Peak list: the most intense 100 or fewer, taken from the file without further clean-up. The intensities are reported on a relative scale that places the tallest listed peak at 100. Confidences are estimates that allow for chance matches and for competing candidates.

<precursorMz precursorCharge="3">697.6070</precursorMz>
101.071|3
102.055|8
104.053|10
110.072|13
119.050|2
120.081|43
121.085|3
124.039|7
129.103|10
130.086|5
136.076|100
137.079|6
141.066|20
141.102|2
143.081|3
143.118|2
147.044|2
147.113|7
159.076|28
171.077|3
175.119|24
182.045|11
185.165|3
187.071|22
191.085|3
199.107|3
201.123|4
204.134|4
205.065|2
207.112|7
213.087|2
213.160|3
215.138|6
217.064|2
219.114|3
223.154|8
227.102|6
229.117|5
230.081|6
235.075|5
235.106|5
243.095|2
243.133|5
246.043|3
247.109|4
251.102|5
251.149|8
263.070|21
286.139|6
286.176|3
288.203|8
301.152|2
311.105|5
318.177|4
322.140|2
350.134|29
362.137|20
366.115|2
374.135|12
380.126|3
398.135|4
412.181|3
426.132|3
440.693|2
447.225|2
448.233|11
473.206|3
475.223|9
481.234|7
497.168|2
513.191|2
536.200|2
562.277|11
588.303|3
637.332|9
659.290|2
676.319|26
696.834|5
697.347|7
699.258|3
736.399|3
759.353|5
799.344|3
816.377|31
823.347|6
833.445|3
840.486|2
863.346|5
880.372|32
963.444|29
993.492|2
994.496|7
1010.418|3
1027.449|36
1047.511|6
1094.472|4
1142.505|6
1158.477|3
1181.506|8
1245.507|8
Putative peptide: GEYADYM(ox)SMFGM(ox)NNC(cam)IR (prob. 98%)
Elemental formula: C86H127N23O30S4 | Calculated monoisotopic mass: 2089.8002 Da | Error: -0.5 ppm | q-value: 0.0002
Peak identities: 102.055 = immonium E, 104.053 = immonium M, 120.081 = immonium F, 121.085 = immonium F+i, 136.076 = immonium Y, 137.079 = immonium Y+i, 159.076 = a(2), 175.119 = y(1), 187.071 = b(2), 205.065 = int(GM(ox)), 207.112 = int(YA-CO), 217.064 = int(M(ox)S-H2O), 235.075 = int(M(ox)S), 235.106 = int(YA), 288.203 = y(2), 311.105 = int(YM(ox)), 322.140 = a(3), 350.134 = b(3), 366.115 = int(M(ox)SM), 380.126 = int(YM(ox)S-H2O), 398.135 = int(YM(ox)S), 412.181 = y(6)^2, 426.132 = int(DYM(ox)), 440.693 = y(7)^2, 448.233 = y(3), 497.168 = int(ADYM(ox)), 536.200 = b(5), 562.277 = y(4), 659.290 = y(5)-NH3, 676.319 = y(5), 699.258 = b(6), 759.353 = y(6)-CH4SO, 816.377 = y(7)-CH4SO, 823.347 = y(6), 863.346 = y(7)-NH3, 880.372 = y(7), 963.444 = y(8)-CH4SO, 1010.418 = y(8)-NH3, 1027.449 = y(8), 1158.477 = y(9), 1245.507 = y(10)

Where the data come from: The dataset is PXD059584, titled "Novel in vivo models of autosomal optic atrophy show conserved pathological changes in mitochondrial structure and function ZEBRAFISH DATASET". The sample material stems from Danio rerio. Conditions of this sample: material: larval heads. The digest was prepared with trypsin. Instrument used: Q Exactive. Note that fragments of known charge are reported as if singly charged.